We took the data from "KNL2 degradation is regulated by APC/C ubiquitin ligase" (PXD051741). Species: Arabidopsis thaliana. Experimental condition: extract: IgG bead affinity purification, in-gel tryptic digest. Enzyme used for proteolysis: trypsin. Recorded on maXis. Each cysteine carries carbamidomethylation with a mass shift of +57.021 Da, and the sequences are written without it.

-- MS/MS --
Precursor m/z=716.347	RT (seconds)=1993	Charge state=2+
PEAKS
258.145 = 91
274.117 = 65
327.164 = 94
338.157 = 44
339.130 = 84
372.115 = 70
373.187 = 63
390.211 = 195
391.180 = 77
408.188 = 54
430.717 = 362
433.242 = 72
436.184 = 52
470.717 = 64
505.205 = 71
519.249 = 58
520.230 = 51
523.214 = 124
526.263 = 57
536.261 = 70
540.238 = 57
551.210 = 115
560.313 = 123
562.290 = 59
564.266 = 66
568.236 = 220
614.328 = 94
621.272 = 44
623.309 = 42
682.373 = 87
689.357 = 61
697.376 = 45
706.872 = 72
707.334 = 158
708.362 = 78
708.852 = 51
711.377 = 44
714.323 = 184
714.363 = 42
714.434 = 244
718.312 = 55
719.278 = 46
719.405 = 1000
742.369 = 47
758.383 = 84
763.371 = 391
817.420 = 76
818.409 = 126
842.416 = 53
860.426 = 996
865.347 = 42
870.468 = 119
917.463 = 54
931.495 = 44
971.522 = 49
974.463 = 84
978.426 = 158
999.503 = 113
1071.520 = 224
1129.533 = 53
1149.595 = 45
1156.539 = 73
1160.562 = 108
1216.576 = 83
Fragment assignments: none
What it could be: not identified
Measured neutral mass: 1430.679 Da